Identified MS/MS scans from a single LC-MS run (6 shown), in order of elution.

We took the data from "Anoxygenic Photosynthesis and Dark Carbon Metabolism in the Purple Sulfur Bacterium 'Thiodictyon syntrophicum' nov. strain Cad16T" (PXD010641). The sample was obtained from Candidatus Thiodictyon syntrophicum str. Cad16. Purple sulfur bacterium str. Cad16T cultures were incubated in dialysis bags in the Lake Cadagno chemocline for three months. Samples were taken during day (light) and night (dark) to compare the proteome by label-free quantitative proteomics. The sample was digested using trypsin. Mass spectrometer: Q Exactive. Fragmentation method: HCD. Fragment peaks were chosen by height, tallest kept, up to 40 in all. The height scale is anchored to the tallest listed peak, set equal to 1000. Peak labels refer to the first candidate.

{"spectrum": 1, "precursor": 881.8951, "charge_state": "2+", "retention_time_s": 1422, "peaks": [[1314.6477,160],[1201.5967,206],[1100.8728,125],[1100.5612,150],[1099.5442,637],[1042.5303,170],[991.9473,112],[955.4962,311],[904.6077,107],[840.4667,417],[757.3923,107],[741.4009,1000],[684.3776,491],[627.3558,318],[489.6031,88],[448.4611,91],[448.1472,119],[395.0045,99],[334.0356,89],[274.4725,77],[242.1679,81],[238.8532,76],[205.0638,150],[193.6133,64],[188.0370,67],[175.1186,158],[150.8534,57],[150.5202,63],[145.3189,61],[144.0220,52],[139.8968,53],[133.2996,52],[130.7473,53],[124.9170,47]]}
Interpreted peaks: 175.1186 = y1 +R, 627.3558 = y5, 684.3776 = y6 +G, 741.4009 = y7 +G, 840.4667 = y8 +V, 955.4962 = y9 +D, 1042.5303 = y10 +S, 1099.5442 = y11 +G, 1314.6477 = y13 +NT, 205.0638 = b2 +GM[+15.9949], 448.1472 = b4 +EN
Candidate peptides:
  GM[+15.9949]ENNTGSDVGGPNQIR isolated at M+1 (prob. 99%)
Chemical formula: C68H112N24O29S
Share of listed intensity explained: 67%
Bond coverage: 10 of 16
Species: Candidatus Thiodictyon

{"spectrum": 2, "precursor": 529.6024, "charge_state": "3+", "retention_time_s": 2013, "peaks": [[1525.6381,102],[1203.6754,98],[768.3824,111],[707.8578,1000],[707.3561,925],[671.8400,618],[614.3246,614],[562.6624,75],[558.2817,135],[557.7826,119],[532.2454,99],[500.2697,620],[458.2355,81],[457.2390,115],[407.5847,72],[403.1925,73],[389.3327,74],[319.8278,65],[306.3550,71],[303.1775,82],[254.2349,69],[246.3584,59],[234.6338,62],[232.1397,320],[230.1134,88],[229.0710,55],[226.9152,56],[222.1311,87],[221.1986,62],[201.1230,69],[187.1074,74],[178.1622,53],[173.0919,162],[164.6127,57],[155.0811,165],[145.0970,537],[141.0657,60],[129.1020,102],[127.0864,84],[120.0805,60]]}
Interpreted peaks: 232.1397 = y2 +GR, 458.2355 = y4 +PE, 500.2697 = y9++, 557.7826 = y10++ +D, 614.3246 = y11++ +L, 671.8400 = y12++ +D, 707.3561 = y13++ +A, 173.0919 = b2 +AT, 155.0811 = b2-H2O, 145.0970 = a2, 558.2817 = y10++ isotope, 707.8578 = y13++ isotope
Candidate peptides:
  ATADLDTLGRNPEGR isolated at M+1 (prob. 99%)
Chemical formula: C64H108N22O25
Share of listed intensity explained: 71%
Bond coverage: 7 of 14
Species: Candidatus Thiodictyon

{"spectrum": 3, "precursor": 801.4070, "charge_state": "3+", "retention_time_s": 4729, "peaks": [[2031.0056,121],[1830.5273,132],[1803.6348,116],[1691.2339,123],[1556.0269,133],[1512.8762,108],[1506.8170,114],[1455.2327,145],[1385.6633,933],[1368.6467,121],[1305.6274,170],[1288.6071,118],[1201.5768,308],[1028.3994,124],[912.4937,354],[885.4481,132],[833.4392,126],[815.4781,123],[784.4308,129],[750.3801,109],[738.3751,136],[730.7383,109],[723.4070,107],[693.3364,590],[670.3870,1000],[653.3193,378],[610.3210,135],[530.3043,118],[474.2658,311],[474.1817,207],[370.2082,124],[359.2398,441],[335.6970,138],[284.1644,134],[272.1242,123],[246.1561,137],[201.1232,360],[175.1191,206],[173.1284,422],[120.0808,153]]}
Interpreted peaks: 175.1191 = y1 +R, 246.1561 = y2 +A, 359.2398 = y3 +I, 474.2658 = y4 +D, 670.3870 = y6 +PV, 335.6970 = y6++, 784.4308 = y7 +N, 912.4937 = y8 +Q, 1201.5768 = y11 +SSD, 1288.6071 = y12 +S, 1385.6633 = y13 +P, 693.3364 = y13++, 201.1232 = b2 +TV, 1368.6467 = y13-NH3, 610.3210 = b7-H2O, 738.3751 = b9-H2O, 885.4481 = b10-H2O, 173.1284 = a2, 272.1242 = int AAE, 474.1817 = int PSSSD, 120.0808 = F immonium
Candidate peptides:
  TVAAEVGAGFIPSSSDQNPVDIAR isolated at M+1 (prob. 90%)
Chemical formula: C103H165N29O37
Share of listed intensity explained: 71%
Bond coverage: 11 of 23
Species: Candidatus Thiodictyon

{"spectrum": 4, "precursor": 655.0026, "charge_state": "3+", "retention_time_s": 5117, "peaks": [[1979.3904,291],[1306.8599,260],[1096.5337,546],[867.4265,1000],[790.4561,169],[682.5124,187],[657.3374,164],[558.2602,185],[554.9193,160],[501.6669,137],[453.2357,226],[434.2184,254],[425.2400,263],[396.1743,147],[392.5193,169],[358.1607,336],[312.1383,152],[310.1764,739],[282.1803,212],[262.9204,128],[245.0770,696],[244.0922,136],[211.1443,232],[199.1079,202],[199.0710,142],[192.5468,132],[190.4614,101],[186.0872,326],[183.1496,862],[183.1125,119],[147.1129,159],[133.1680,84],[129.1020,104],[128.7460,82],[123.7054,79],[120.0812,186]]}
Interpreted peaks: 147.1129 = y1 +K, 310.1764 = y2 +Y, 867.4265 = y7, 434.2184 = y7++, 1096.5337 = y10 +AGT, 245.0770 = b2 +ED, 358.1607 = b3 +L, 129.1020 = y1-H2O, 453.2357 = b4-H2O, 183.1496 = int PL-CO, 186.0872 = int GQ, 199.1079 = int TP, 211.1443 = int PL, 282.1803 = int PLA, 558.2602 = int PTMLD
Candidate peptides:
  EDLIGQPLAGTPTMLDYK isolated at M+1 (prob. 90%)
Chemical formula: C87H140N20O29S
Share of listed intensity explained: 65%
Bond coverage: 6 of 17
Species: Candidatus Thiodictyon

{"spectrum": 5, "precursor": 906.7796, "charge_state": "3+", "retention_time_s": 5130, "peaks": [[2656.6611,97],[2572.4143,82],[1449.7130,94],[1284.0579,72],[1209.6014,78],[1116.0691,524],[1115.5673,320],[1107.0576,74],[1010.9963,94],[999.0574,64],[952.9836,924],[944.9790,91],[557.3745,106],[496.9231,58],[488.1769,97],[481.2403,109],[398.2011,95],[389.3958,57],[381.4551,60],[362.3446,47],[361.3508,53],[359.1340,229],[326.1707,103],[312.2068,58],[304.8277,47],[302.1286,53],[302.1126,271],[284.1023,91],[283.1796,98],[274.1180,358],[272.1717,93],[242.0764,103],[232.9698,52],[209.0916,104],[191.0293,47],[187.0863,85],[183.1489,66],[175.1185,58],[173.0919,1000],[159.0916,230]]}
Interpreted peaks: 175.1185 = y1 +R, 557.3745 = y5, 952.9836 = y17++, 1115.5673 = y20++ +PID, 302.1126 = b2 +DW, 359.1340 = b3 +G, 488.1769 = b4 +E, 1107.0576 = y20-NH3++, 284.1023 = b2-H2O, 274.1180 = a2, 326.1707 = int PID, 159.0916 = W immonium, 1116.0691 = y20++ isotope
Candidate peptides:
  DWGEPIDPQRPNSEFYGGDLIGVR isolated at M+1 (prob. 90%)
Chemical formula: C121H177N33O39
Share of listed intensity explained: 53%
Bond coverage: 6 of 23
Species: Candidatus Thiodictyon

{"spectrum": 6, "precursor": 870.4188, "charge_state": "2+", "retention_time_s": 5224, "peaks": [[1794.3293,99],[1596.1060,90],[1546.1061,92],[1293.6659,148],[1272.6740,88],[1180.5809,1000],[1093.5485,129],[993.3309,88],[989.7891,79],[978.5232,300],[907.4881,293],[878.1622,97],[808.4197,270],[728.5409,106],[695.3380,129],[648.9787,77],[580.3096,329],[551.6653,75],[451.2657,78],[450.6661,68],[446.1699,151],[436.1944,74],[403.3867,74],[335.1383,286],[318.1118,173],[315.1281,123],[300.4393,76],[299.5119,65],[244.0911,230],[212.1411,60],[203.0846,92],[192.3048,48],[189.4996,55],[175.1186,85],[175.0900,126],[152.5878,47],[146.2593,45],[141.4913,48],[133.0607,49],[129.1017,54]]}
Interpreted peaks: 175.1186 = y1 +R, 451.2657 = y3 +IY, 580.3096 = y4 +E, 695.3380 = y5 +D, 808.4197 = y6 +L, 907.4881 = y7 +V, 978.5232 = y8 +A, 1093.5485 = y9 +D, 1180.5809 = y10 +S, 1293.6659 = y11 +I, 203.0846 = b2 +MA, 318.1118 = b3 +D, 446.1699 = b4 +Q, 175.0900 = a2, 244.0911 = int DQ, 315.1281 = int ADQ
Candidate peptides:
  MADQISDAVLDEIYR isolated at M+1 (prob. 99%)
Chemical formula: C74H119N19O27S
Share of listed intensity explained: 65%
Bond coverage: 12 of 14
Species: Candidatus Thiodictyon